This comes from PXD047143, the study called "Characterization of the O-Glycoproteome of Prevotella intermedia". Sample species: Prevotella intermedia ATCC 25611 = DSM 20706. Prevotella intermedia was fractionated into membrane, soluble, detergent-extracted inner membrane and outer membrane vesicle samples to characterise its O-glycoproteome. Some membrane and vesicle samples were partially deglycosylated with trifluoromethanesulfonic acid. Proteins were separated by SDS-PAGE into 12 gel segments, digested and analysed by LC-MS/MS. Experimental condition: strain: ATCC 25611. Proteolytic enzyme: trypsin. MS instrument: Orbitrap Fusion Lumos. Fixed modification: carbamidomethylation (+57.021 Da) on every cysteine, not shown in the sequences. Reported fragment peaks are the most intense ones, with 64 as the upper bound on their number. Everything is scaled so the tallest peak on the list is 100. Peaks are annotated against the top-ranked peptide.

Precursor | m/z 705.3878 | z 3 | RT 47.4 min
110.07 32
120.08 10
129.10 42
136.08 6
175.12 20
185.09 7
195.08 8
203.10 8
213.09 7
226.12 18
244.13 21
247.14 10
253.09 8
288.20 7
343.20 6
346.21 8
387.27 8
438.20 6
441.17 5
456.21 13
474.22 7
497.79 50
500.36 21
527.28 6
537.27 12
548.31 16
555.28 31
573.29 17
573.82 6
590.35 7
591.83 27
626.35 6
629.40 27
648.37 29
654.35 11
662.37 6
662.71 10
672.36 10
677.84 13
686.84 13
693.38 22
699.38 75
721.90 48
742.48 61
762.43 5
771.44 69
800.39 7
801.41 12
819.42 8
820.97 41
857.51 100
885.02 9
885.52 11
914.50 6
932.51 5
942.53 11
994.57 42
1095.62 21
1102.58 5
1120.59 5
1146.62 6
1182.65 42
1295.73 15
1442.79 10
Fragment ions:
| m/z | ion |
|---|---|
| 857.51 | y7 |
| 699.38 | prec-H2O+++ |
| 771.44 | y13++ |
| 742.48 | y6 |
| 497.79 | y8++ |
| 721.90 | y12++ |
| 994.57 | y8 |
| 1182.65 | y10 |
| 820.97 | y14++ |
| 110.07 | imm. H |
| 555.28 | b5-H2O |
| 648.37 | y11++ |
| 591.83 | y10++ |
| 629.40 | y5 |
| 244.13 | internal-DK |
| 1095.62 | y9 |
| 500.36 | y4 |
| 175.12 | y1 |
| 573.29 | b5 |
| 548.31 | y9++ |
| 1295.73 | y11 |
| 677.84 | b12-H2O++ |
| 456.21 | b4-H2O |
| 686.84 | b12++ |
| 801.41 | b7-H2O |
| 942.53 | y16++ |
| 654.35 | b6-H2O |
| 885.52 | y15++ isotope |
| 120.08 | imm. F |
| 1442.79 | y12 |
| 247.14 | internal-VF |
| 672.36 | b6 |
| 662.71 | y17+++ isotope |
| 885.02 | y15++ |
| 253.09 | internal-HD |
| 819.42 | b7 |
| 346.21 | internal-VVF |
| 387.27 | y3 |
| 203.10 | a2 |
| 213.09 | b2-H2O |
| 288.20 | y2 |
| 474.22 | b4 |
| 590.35 | y15+++ |
| 343.20 | internal-DKV |
| 662.37 | y17+++ |
| 914.50 | b8-H2O |
| 1120.59 | b10 |
| 1102.58 | b10-H2O |
| 762.43 | y13-H2O++ |
| 932.51 | b8 |
| 441.17 | internal-STHD |
Likeliest peptide: ETDKVVFLSTHDLELVLR
Estimated confidence: very high, 99%
PTMs: none
Elemental formula: C95H156N24O30
Precursor error: -0.2 ppm
Share of listed intensity explained: 88%
Backbone bonds with an ion: 17 of 17
From protein: ABC transporter ATP-binding protein (CUB97_04425, A0A2M8M8P0)
Position in protein: 188-205
Species: Prevotella intermedia
Precursor neutral mass: 2113.142 Da
Order not shown by the fragments: none